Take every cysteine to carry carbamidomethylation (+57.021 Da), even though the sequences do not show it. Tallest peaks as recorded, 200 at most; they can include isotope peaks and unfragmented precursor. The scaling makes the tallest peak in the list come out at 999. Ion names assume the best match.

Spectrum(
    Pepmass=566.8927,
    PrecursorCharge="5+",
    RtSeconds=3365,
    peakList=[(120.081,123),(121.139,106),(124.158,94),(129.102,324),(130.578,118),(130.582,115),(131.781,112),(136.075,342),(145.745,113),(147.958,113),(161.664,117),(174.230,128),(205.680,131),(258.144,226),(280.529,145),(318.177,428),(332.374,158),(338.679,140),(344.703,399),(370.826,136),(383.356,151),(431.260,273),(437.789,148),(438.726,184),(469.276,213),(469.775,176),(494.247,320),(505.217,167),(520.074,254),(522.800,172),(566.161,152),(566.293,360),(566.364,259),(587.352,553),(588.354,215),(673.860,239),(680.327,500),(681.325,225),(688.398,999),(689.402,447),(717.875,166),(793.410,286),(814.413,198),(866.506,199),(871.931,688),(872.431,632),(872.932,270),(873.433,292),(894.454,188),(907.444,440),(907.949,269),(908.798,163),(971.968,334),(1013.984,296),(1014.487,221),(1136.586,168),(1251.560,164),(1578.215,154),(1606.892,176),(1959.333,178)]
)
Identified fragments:
318.177  y3
431.260  y4
587.352  y6
688.398  y7
344.703  y7^2
494.247  b4
680.327  b5
793.410  b6
894.454  b7
1136.586  b9
814.413  b13^2
871.931  b14^2
907.444  b15^2
971.968  b16^2
129.102  y1-H2O
438.726  b7-H2O^2
1013.984  b17-NH3^2
258.144  int. EK
136.075  imm(Y)
588.354  y6 13C
681.325  b5 13C
689.402  y7 13C
872.431  b14^2 13C
872.932  b14^2 13C2
873.433  b14^2 13C3
907.949  b15^2 13C
1014.487  b17-NH3^2 13C
Likeliest peptide: RHEAWITLEKAYEDAETVTGVINGK
Est. probability: 99%
Elemental formula: C125H196N34O41; Intensity explained: 65%; Bond coverage: 13 of 24; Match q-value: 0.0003; From protein: Small ribosomal subunit protein bS1 (rpsA, P0AG69); Position in protein: 91-115; Order not shown by the fragments: R1-A4, L8-E9, K10-E13, T17-V18, G20-V21, N23-K25

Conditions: Taxonomy: Escherichia coli. The study develops a neural network (xiRT) to predict chromatographic retention times of crosslinked peptides and uses them to rescore crosslink identifications. Data come from a DSS-crosslinked E. coli lysate separated by SEC, SCX, hSAX and reversed-phase chromatography, and from a crosslinked Fanconi anaemia monoubiquitin ligase complex separated by SCX and reversed phase. The sample: material: Fanconi anaemia monoubiquitin ligase complex; extract: SCX fractionation; fraction: SCX 25 to 28. Protein cleavage by trypsin. The data come from Q Exactive.